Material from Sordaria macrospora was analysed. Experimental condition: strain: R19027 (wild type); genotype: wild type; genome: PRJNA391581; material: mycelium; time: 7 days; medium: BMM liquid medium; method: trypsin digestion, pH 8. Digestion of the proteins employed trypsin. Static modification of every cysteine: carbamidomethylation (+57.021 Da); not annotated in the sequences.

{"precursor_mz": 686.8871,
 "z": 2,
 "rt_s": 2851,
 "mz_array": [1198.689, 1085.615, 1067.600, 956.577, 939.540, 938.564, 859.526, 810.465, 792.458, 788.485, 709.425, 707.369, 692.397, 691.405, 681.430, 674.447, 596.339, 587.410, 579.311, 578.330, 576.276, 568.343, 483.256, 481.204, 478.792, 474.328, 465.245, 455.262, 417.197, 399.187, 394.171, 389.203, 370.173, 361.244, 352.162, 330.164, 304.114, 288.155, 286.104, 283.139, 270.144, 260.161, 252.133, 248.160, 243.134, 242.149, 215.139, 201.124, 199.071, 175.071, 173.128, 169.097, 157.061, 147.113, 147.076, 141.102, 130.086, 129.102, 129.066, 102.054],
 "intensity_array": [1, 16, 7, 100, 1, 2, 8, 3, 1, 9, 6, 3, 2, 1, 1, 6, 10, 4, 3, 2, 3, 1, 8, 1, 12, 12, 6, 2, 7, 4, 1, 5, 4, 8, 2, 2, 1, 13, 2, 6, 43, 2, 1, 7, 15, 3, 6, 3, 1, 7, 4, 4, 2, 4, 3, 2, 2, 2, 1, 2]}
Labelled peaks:
147.113 y1
248.160 y2
361.244 y3
474.328 y4
587.410 y5
674.447 y6
788.485 y7
859.526 y8
956.577 y9
478.792 y9²⁺
1085.615 y10
175.071 b2
288.155 b3
417.197 b4
129.102 y1-H2O
130.086 y1-NH3
938.564 y9-H2O
1067.600 y10-H2O
157.061 b2-H2O
270.144 b3-H2O
399.187 b4-H2O
147.076 a2
260.161 a3
389.203 a4
141.102 int(PA-CO)
169.097 int(PA)
173.128 int(SI-CO)
201.124 int(SI)
215.139 int(LT)
243.134 int(IE)
283.139 int(PAN)
330.164 int(SIE)
370.173 int(PANS)
483.256 int(PANSI)
596.339 int(PANSII)
102.054 imm E
Assignment: SSIEPANSIILTK
Conf.: 0.99
Other contenders: nothing close
Calculated monoisotopic mass: 1371.7609 Da; Precursor error: -0.9 ppm; Cleavages seen: 11 of 12; From protein: Peptidase M20 dimerisation domain-containing protein (SMACR_08404, A0A8S8ZI54); Protein positions: 470-482; Protein's organism: Sordaria macrospora; Neutral mass: 1371.760 Da; Stretches of unproven order: none